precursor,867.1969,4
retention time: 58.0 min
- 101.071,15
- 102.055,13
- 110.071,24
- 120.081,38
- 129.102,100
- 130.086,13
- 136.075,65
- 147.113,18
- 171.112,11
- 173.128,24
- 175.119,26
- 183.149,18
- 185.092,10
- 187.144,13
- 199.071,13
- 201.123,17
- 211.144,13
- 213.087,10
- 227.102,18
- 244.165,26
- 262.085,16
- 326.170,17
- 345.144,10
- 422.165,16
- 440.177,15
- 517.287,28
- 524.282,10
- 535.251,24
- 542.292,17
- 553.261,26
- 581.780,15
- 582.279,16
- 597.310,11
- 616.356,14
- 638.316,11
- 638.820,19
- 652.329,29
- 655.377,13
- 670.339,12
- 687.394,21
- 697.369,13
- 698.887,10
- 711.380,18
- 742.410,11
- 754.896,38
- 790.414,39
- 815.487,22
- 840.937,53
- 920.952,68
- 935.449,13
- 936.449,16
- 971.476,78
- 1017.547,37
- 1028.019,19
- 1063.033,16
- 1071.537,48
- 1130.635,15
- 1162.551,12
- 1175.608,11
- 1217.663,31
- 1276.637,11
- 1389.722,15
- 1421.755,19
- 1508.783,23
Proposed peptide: ESGPSLVKPSQTLSLTC[+57.0215]TASGFSLSDKAVGWVR
Confidence: 99%
PTMs: carbamidomethylation on C17 | Elemental formula: C151H245N41O50S | Theoretical neutral mass: 3464.7610 Da | Error: -0.7 ppm | Explained intensity: 60% | Measured neutral mass: 3464.758 Da
Ion assignments:
175.119 y1
517.287 y4
616.356 y5
687.394 y6
815.487 y7
1017.547 y9
1130.635 y10
1217.663 y11
1421.755 y13
711.380 y13²⁺
1508.783 y14
754.896 y14²⁺
790.414 y15²⁺
840.937 y16²⁺
920.952 y17²⁺
971.476 y18²⁺
1028.019 y19²⁺
1071.537 y20²⁺
670.339 b7
1389.722 y26-H2O²⁺
199.071 b2-H2O
440.177 b5-H2O
553.261 b6-H2O
652.329 b7-H2O
597.310 b12-H2O²⁺
697.369 b14-H2O²⁺
102.055 a1
171.112 internal AV
173.128 internal SL-CO
185.092 internal PS
201.123 internal SL
262.085 internal TC[+57.0215]
101.071 Imm-Q
120.081 Imm-F

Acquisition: Digested with trypsin. Acquisition was done on Q Exactive HF-X.